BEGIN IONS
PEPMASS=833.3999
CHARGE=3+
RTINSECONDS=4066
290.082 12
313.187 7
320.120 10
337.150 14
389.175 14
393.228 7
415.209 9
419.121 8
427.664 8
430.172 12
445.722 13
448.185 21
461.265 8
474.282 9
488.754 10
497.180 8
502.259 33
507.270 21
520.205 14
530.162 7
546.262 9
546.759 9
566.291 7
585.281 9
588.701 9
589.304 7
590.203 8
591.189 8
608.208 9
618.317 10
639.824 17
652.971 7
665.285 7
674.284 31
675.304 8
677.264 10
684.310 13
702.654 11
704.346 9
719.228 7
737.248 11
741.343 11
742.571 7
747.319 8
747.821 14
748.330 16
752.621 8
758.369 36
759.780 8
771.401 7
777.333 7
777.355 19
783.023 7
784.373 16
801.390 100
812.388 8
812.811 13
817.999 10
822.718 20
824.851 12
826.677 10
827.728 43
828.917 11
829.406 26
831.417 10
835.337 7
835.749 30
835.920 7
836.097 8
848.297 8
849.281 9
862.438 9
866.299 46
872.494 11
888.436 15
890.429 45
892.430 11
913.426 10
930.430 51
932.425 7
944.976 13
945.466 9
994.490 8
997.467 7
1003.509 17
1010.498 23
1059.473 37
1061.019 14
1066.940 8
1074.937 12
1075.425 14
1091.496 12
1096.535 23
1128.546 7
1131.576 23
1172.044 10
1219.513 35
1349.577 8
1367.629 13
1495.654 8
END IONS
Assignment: RFGQQC(cam)LIQFEDFANHNAFR, 99%
Calculated monoisotopic mass: 2497.1709 Da; Cleavages seen: 10 of 19; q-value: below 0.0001; Order not shown by the fragments: R1-C6, D12-F13, N15-H16, A18-R20
Annotated peaks: y3 at 393.228, y4 at 507.270, y6 at 758.369, y7 at 829.406, y7^2 at 415.209, y9 at 1091.496, y9^2 at 546.262, y11 at 1367.629, y11^2 at 684.310, y12 at 1495.654, y12^2 at 748.330, b6 at 777.355, b6^2 at 389.175, b7 at 890.429, b7^2 at 445.722, b8 at 1003.509, b8^2 at 502.259, b9 at 1131.576, b9^2 at 566.291, b10^2 at 639.824, b11^2 at 704.346, y6-NH3 at 741.343, y7-NH3 at 812.388, y11-H2O at 1349.577, y11-H2O^2 at 675.304, y15-H2O^2 at 932.425, a7 at 862.438, precursor-NH3^3 at 827.728, QFED internal at 520.205, y9^2 iso1 at 546.759
Apparently also in the isolation window: DGFQC(cam)EEPDDWLR (2+, m/z 833.84): b4 at 448.185, y3 at 474.282, y6 at 801.390, b7 at 866.299, y7 at 930.430, y8 at 1059.473, y9 at 1219.513

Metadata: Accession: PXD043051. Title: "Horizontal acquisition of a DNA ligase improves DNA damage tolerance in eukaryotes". Sample species: Adineta vaga. Conditions of this sample: material: whole animal soluble protein extract. The digestion used trypsin. Instrument = timsTOF Pro.